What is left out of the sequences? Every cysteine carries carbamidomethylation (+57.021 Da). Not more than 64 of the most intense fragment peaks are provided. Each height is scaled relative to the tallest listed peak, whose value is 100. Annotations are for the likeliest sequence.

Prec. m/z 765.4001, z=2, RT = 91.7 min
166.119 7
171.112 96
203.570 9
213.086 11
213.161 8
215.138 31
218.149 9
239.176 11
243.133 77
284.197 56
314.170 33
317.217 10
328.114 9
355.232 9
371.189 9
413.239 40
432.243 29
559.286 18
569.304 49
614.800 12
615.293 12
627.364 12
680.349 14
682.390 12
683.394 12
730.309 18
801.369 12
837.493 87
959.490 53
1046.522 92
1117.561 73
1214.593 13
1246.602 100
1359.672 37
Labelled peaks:
* 1246.602 = y12
* 171.112 = b2
* 1046.522 = y10
* 243.133 = int IE
* 1117.561 = y11
* 284.197 = b3
* 959.490 = y9
* 569.304 = y5
* 413.239 = b4
* 1359.672 = y13
* 314.170 = int IEA
* 215.138 = int IE-CO
* 432.243 = y4
* 559.286 = y11++
* 680.349 = y13++
* 682.390 = y6
* 615.293 = y12-NH3++
* 614.800 = y12-H2O++
* 317.217 = y3
* 218.149 = y2
* 213.161 = int VI
Proposed sequence: AVIEASGGYLHDVAK
Certainty: 0.99
Other contenders: none
Modified residues: none
Calculated mass: 1528.7886 Da
Precursor error: -1.9 ppm
Matched intensity: 80%
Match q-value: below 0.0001

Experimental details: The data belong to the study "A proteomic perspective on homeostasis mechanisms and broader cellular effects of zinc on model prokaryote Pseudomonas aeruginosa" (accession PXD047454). Sampled organism(s): Pseudomonas aeruginosa PAO1. Sample conditions: material: cells; medium: M9 minimal medium; time: 16 h (mid-log phase). Proteins were digested with trypsin. The instrument was Q Exactive.